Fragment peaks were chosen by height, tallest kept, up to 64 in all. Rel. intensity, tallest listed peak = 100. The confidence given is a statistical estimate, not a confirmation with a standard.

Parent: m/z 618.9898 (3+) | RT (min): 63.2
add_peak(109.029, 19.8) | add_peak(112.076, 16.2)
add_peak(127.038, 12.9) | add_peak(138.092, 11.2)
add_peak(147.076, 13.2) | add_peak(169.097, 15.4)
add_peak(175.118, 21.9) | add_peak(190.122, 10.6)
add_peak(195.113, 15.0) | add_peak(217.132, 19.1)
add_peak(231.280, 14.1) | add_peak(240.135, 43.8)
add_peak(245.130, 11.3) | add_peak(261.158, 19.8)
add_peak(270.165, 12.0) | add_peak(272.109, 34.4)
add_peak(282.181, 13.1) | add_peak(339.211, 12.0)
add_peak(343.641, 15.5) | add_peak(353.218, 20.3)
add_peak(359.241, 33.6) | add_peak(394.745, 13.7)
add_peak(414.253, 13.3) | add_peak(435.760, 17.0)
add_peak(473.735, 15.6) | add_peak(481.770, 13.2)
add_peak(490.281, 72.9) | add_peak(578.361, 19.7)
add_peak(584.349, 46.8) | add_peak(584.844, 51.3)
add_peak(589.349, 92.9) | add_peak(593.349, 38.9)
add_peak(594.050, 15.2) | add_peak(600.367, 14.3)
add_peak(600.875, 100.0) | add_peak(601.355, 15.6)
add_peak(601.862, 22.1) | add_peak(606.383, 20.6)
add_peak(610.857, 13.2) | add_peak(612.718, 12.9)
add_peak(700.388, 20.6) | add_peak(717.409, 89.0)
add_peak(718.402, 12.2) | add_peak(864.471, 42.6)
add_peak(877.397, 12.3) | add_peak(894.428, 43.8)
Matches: {"LPAAPASDNGPFQVMALR": "99%"}
Calculated monoisotopic mass: 1853.9458 Da; Mass error: +1.0 ppm; Intensity explained: 42%; Neutral mass: 1853.948 Da
Fragment annotation:
add_peak(109.029, 19.8) [?] | add_peak(112.076, 16.2) [?]
add_peak(127.038, 12.9) [?] | add_peak(138.092, 11.2) [?]
add_peak(147.076, 13.2) [?] | add_peak(169.097, 15.4) [?]
add_peak(175.118, 21.9) [y1] | add_peak(190.122, 10.6) [?]
add_peak(195.113, 15.0) [?] | add_peak(217.132, 19.1) [?]
add_peak(231.280, 14.1) [?] | add_peak(240.135, 43.8) [internal-PAA]
add_peak(245.130, 11.3) [?] | add_peak(261.158, 19.8) [?]
add_peak(270.165, 12.0) [?] | add_peak(272.109, 34.4) [?]
add_peak(282.181, 13.1) [b3] | add_peak(339.211, 12.0) [?]
add_peak(343.641, 15.5) [?] | add_peak(353.218, 20.3) [b4]
add_peak(359.241, 33.6) [y3] | add_peak(394.745, 13.7) [?]
add_peak(414.253, 13.3) [?] | add_peak(435.760, 17.0) [?]
add_peak(473.735, 15.6) [?] | add_peak(481.770, 13.2) [?]
add_peak(490.281, 72.9) [y4] | add_peak(578.361, 19.7) [?]
add_peak(584.349, 46.8) [?] | add_peak(584.844, 51.3) [?]
add_peak(589.349, 92.9) [y5] | add_peak(593.349, 38.9) [?]
add_peak(594.050, 15.2) [?] | add_peak(600.367, 14.3) [?]
add_peak(600.875, 100.0) [?] | add_peak(601.355, 15.6) [?]
add_peak(601.862, 22.1) [?] | add_peak(606.383, 20.6) [?]
add_peak(610.857, 13.2) [?] | add_peak(612.718, 12.9) [?]
add_peak(700.388, 20.6) [y6-NH3] | add_peak(717.409, 89.0) [y6]
add_peak(718.402, 12.2) [?] | add_peak(864.471, 42.6) [y7]
add_peak(877.397, 12.3) [b10-NH3] | add_peak(894.428, 43.8) [b10]

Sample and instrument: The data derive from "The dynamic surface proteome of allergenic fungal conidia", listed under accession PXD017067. Digestion was done with trypsin. Instrument | Q Exactive.